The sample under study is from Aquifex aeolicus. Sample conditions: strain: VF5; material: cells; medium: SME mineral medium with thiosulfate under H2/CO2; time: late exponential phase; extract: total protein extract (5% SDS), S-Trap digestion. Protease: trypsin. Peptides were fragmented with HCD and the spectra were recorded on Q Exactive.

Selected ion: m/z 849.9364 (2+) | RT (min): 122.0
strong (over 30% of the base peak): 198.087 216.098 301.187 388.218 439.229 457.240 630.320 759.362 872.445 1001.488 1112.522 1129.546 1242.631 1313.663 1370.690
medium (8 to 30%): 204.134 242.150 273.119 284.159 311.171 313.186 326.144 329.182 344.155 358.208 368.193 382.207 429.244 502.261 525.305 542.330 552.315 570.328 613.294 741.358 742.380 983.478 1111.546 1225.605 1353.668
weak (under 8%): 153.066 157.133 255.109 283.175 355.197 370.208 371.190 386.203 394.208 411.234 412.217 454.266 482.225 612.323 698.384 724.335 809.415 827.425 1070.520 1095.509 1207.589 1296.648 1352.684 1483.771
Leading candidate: GSALGALQELEQNSPGK [secure, 99%]
Elemental formula: C71H119N21O27
Calculated mass: 1697.8584 Da
Precursor mass error: -0.1 ppm
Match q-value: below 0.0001
From protein: Elongation factor Tu (tufA, O66429)
Residues: 177-193
Protein's organism: Aquifex aeolicus
Observed mass: 1697.858 Da
Residues whose order the peaks leave open: G1-A3, G16-K17
Explained peaks: y2 (204.13) | y3 (301.19) | y4 (388.22) | y5 (502.26) | y6 (630.32) | y7 (759.36) | y8 (872.45) | y9 (1001.49) | y10 (1129.55) | y11 (1242.63) | y12 (1313.66) | y13 (1370.69) | y14 (1483.77) | b3 (216.10) | b4 (329.18) | b5 (386.20) | b6 (457.24) | b7 (570.33) | b8 (698.38) | b9 (827.43) | y3-H2O (283.18) | y3-NH3 (284.16) | y4-H2O (370.21) | y4-NH3 (371.19) | y6-NH3 (613.29) | y7-H2O (741.36) | y9-H2O (983.48) | y10-H2O (1111.55) | y10-NH3 (1112.52) | y11-NH3 (1225.61) | y12-NH3 (1296.65) | y13-H2O (1352.68) | y13-NH3 (1353.67) | b3-H2O (198.09) | b4-H2O (311.17) | b5-H2O (368.19) | b6-H2O (439.23) | b7-H2O (552.32) | b9-H2O (809.42) | a5 (358.21) | a6 (429.24) | a7 (542.33) | internal LQ (242.15) | internal ALQ (313.19)